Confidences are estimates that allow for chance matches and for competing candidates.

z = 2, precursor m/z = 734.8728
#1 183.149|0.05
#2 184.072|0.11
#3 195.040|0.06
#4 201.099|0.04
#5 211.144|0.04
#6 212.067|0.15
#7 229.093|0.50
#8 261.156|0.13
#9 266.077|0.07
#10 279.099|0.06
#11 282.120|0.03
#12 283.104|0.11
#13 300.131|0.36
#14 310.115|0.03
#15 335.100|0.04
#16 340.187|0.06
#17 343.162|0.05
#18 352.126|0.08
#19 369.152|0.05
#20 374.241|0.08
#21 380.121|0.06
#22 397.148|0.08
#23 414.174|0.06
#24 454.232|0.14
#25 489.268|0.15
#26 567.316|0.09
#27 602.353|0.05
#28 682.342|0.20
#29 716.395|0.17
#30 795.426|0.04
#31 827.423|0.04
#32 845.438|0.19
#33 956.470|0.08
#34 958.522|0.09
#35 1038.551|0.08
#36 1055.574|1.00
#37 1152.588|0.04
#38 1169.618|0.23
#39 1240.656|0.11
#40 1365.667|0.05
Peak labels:
ion	m/z
y2	261.156
y3	374.241
y4	489.268
y5	602.353
y6	716.395
y7	845.438
y8	958.522
y9	1055.574
y10	1169.618
y11	1240.656
b2	229.093
b3	300.131
b4	414.174
y7-H2O	827.423
y9-NH3	1038.551
y10-NH3	1152.588
b2-NH3	212.067
b3-H2O	282.120
b3-NH3	283.104
b4-NH3	397.148
a2	201.099
internal PL-CO	183.149
internal PL	211.144
internal PLE	340.187
internal NID	343.162
internal NPLE	454.232
internal PLENI	567.316
internal PLENID	682.342
Leading candidate: NNANPLENIDINK
Confidence: almost certain, 99%
Alternative assignments: none found
Elemental formula: C61H101N19O23
Calculated mass: 1467.7318 Da
Error: -0.5 ppm
Explained intensity: 86%
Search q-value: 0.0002
Species: Saccharomyces cerevisiae
Measured neutral mass: 1467.731 Da
Order not shown by the fragments: N12-K13

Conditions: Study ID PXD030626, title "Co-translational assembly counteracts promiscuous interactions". Sample: Saccharomyces cerevisiae. Conditions of this sample: material: affinity pull-down eluate. Protease used: trypsin. The instrument was Orbitrap Fusion Lumos. Where isotope peaks gave a fragment's charge, it was converted to its singly charged m/z.